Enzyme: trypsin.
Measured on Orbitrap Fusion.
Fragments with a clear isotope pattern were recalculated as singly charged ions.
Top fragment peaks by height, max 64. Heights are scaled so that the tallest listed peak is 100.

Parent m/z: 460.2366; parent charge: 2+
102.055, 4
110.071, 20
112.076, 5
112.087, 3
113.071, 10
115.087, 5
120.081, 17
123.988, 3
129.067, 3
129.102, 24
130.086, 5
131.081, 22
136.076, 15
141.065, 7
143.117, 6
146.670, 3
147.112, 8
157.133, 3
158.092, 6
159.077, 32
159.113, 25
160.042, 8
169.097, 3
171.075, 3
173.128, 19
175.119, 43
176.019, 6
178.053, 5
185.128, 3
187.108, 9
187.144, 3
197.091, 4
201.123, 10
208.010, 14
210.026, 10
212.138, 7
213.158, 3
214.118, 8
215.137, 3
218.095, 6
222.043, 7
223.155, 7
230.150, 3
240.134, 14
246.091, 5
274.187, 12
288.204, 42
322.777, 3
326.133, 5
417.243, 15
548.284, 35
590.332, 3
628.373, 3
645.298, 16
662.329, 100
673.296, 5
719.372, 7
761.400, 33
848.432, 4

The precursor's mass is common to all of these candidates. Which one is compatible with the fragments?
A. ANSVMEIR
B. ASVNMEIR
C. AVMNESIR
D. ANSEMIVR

B (ASVNMEIR). Matched fragment ions of the b and y series: 5 for A, 8 for B, 3 for C and 3 for D.

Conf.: near certain, 99%
Fragment assignments:
102.055 imm. E
112.087 imm. R-NH3
131.081 a2
141.065 b2-H2O
158.092 y1-NH3
159.077 b2
159.113 int. SV-CO
169.097 int. SV-H2O
175.119 y1
187.108 int. SV
214.118 int. VN
218.095 int. NM-CO
230.150 a3
240.134 b3-H2O
246.091 int. NM
288.204 y2
417.243 y3
548.284 y4
645.298 y5-NH3
662.329 y5
761.400 y6
848.432 y7